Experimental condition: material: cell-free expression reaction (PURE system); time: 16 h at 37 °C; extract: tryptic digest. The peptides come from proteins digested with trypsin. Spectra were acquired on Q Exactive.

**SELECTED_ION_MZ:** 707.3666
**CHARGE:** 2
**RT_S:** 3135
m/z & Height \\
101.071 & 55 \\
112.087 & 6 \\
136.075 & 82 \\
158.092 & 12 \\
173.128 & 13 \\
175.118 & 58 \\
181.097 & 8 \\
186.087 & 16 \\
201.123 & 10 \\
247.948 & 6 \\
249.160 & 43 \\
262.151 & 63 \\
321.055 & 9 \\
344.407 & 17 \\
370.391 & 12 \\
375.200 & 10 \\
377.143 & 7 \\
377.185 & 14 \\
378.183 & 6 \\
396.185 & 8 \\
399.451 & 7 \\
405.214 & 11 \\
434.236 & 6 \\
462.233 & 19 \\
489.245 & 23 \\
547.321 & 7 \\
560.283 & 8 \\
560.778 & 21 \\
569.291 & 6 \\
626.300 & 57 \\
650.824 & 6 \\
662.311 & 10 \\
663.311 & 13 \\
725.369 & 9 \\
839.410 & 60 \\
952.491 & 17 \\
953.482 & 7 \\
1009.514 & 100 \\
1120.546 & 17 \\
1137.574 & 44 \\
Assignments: 101.071 is imm(Q) | 112.087 is imm(R-NH3) | 136.075 is imm(Y) | 158.092 is y1-NH3 | 175.118 is y1 | 186.087 is internal-QG | 249.160 is a2 | 375.200 is y3 | 405.214 is b3 | 434.236 is a4 | 462.233 is b4 | 489.245 is y4 | 560.283 is y10-H2O^2+ | 560.778 is y10-NH3^2+ | 569.291 is y10^2+ | 626.300 is y5 | 650.824 is y11^2+ | 725.369 is y6 | 839.410 is y7 | 952.491 is y8 | 1009.514 is y9 | 1120.546 is y10-NH3 | 1137.574 is y10
Call: LYQGINVHNAER
Confidence: 0.99
Modifications: none
Chemical formula: C61H96N20O19
Matched intensity: 76%
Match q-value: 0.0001
Observed mass: 1412.719 Da
Order not shown by the fragments: A10-E11